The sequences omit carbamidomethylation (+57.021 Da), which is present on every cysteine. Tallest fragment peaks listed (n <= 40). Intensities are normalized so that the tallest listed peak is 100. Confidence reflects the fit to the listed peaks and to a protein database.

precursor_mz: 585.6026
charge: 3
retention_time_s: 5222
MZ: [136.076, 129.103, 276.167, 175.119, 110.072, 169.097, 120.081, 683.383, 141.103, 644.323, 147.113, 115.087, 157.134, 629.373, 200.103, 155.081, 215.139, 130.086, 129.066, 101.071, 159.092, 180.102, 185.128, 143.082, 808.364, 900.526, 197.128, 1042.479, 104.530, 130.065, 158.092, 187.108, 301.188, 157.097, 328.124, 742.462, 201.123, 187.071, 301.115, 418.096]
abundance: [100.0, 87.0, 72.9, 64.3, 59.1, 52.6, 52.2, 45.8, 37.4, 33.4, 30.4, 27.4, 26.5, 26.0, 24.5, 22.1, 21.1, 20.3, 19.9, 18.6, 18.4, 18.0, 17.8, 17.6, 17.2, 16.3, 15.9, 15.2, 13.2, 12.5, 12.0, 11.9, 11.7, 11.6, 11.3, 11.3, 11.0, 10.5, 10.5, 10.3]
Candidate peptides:
#1 AAPAIECPHCGSLDTR (fairly high)
Chemical formula: C71H115N23O25S2; Calculated monoisotopic mass: 1753.7876 Da; Error: -0.9 ppm; Bond coverage: 5 of 15; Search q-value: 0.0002; Protein: Phenylacetate-CoA oxygenase, PaaJ subunit (paaJ, A0ABR4RAB5)
What each peak is:
110.072 Imm-H
115.087 a2
143.082 b2
158.092 y1-NH3
175.119 y1
276.167 y2
808.364 y7
1042.479 y9
Probably co-isolated: AGAAGTLGAQVVR, charge 2, m/z 585.84; its peaks: b2 129.066, b3 200.103, y6 629.373, y7 742.462, y9 900.526

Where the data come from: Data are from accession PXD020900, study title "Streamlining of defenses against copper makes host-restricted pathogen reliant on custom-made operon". In terms of species, the sample is from Bordetella bronchiseptica. Experimental condition: material: cells; medium: Stainer-Scholte medium. Digestion enzyme: trypsin. Data acquired on Q Exactive.